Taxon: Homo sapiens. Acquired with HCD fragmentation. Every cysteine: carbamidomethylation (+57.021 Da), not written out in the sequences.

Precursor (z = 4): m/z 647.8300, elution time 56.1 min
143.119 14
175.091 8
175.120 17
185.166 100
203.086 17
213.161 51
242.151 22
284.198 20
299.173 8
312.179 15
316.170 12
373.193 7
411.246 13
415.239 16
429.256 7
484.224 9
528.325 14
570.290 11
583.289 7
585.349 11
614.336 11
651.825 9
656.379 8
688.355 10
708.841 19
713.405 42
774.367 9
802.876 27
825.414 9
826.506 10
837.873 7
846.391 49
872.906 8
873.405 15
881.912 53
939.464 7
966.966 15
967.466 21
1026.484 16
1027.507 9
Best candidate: LVAMLQGIASGMNYLSNHNYVHR, probability 99%
Molecular formula: C113H178N34O32S2
Theoretical neutral mass: 2587.2788 Da
Matched intensity: 89%
Cleavages seen: 20 of 22
Protein match: Ephrin type-A receptor 1 (EPHA1, P21709)
Taxon: Homo sapiens
Observed mass: 2587.291 Da
Residues whose order the peaks leave open: L1-V2, N19-Y20
Assignments:
| m/z | ion |
|---|---|
| 175.091 | int. AM-CO |
| 175.120 | y1 |
| 185.166 | a2 |
| 203.086 | int. AM |
| 213.161 | b2 |
| 242.151 | int. LQ |
| 284.198 | b3 |
| 299.173 | int. LQG |
| 312.179 | y2 |
| 316.170 | int. AML |
| 373.193 | int. MLQ |
| 411.246 | y3 |
| 415.239 | b4 |
| 528.325 | b5 |
| 570.290 | y9++ |
| 651.825 | y10++ |
| 656.379 | b6 |
| 688.355 | y5 |
| 708.841 | y11++ |
| 713.405 | b7 |
| 774.367 | y12++ |
| 802.876 | y13++ |
| 825.414 | y6 |
| 837.873 | y14-NH3++ |
| 846.391 | y14++ |
| 872.906 | y15-H2O++ |
| 873.405 | y15-NH3++ |
| 881.912 | y15++ |
| 939.464 | y7 |
| 966.966 | y17++ |
| 967.466 | y17++ isotope |
| 1026.484 | y8 |